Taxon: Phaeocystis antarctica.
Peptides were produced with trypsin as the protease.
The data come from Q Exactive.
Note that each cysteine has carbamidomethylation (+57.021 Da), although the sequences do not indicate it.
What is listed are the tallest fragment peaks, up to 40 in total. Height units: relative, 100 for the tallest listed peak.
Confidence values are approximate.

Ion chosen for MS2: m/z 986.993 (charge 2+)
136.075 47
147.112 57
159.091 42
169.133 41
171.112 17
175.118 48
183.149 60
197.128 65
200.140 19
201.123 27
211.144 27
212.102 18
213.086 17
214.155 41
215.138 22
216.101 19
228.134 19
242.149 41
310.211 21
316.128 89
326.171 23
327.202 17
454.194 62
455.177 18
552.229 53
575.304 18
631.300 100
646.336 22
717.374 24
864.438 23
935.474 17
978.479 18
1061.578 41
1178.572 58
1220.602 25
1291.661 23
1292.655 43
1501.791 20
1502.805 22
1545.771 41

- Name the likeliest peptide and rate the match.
  QLDDPLLNEAFAAADLEK
Posterior probability: 0.99

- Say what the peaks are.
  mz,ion
147.11,y1
214.16,a2
242.15,b2
326.17,internal DPL
454.19,b4-H2O
455.18,b4-NH3
552.23,b5-NH3
575.30,y5
646.34,y6
717.37,y7
864.44,y8
935.47,y9
978.48,p-NH3++
1178.57,y11
1291.66,y12
1501.79,y14
1502.81,y14 isotope

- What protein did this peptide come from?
  Mitofilin (PANT1444_LOCUS10315, A0A7S0ELG0), residues 278 to 295.

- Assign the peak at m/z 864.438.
  At m/z 864.438 the ion is y8, which denotes the last 8 residues (FAAADLEK), charge 1+.

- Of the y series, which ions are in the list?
  y1, y5, y6, y7, y8, y9, y11, y12 and y14.